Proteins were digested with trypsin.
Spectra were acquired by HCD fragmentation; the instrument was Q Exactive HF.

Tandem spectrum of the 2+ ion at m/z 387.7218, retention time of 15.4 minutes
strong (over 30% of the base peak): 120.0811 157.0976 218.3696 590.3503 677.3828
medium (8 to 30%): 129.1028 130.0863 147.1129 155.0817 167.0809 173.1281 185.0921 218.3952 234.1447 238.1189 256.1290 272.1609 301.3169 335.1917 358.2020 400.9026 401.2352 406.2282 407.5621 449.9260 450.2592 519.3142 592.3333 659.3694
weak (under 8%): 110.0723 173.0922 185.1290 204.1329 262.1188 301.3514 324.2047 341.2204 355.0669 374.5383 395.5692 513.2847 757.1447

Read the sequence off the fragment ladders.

In neutral form, the 2+ precursor at m/z 387.7218 has a mass of 773.429 Da.

Beginning at water plus a proton (19.018), read the y ions from the C-terminus:
y1 147.1129: +128.0951 = K
y2 234.1447: +87.0318 = S
y3 335.1917: +101.0470 = T
y4 406.2282: +71.0365 = A
y5 519.3142: +113.0860 = L/I
y6 590.3503: +71.0361 = A
y7 677.3828: +87.0325 = S
MH+ exceeds the last y ion by 97.05, corresponding to P

Starting from a proton (1.007), the b series reads from the N-terminus:
b2 185.0921: +184.0848 = a gap that may be P + S (this step gives no order)
b3 256.1290: +71.0369 = A

So the match is PSALATSK, and its mass works out to 773.428 Da. The ladders do not distinguish L from I.

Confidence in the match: secure
Identified fragments: 129.1028 [y1-H2O] | 130.0863 [y1-NH3] | 147.1129 [y1] | 155.0817 [internal-AT-H2O] | 157.0976 [a2] | 167.0809 [b2-H2O] | 173.0922 [internal-AT] | 185.0921 [b2] | 185.1290 [internal-AL] | 234.1447 [y2] | 238.1189 [b3-H2O] | 256.1290 [b3] | 272.1609 [internal-SAL] | 335.1917 [y3] | 406.2282 [y4] | 519.3142 [y5] | 590.3503 [y6] | 659.3694 [y7-H2O] | 677.3828 [y7]